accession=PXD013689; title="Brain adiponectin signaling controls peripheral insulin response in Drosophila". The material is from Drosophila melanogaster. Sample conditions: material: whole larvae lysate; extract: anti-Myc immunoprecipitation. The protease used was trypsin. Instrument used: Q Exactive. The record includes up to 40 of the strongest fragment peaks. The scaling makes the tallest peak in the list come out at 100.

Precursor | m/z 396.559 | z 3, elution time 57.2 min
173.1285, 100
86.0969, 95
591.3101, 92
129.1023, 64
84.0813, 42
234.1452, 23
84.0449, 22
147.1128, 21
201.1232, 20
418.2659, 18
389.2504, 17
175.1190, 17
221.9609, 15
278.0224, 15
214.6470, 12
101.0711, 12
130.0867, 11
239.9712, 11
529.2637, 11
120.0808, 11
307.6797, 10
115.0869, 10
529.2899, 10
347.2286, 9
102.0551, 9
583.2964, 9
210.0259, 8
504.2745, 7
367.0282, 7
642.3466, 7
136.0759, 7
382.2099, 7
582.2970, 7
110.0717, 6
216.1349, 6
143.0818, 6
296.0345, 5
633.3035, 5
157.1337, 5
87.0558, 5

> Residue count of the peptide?
11 amino acid residues.

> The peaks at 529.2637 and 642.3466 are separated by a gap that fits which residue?
They sit 113.0829 apart, and that matches leucine or isoleucine (L/I) (residue mass 113.0841).

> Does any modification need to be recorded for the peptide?
No modification to report.

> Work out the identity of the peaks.
| m/z | ion |
|---|---|
| 86.0969 | immonium L/I |
| 129.1023 | y1-18 |
| 84.0813 | immonium K-17 |
| 234.1452 | y2 |
| 84.0449 | immonium E-18 |
| 147.1128 | y1 |
| 201.1232 | y4-17^2 |
| 418.2659 | y4 |
| 101.0711 | immonium Q |
| 130.0867 | y1-17 |
| 529.2637 | b5 |
| 115.0869 | a2 |
| 347.2286 | y3 |
| 102.0551 | immonium E |
| 642.3466 | b6 |
| 382.2099 | b4-18 |
| 216.1349 | y2-18 |
| 143.0818 | b2 |

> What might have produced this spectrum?
  AAKEELQALSK (99%)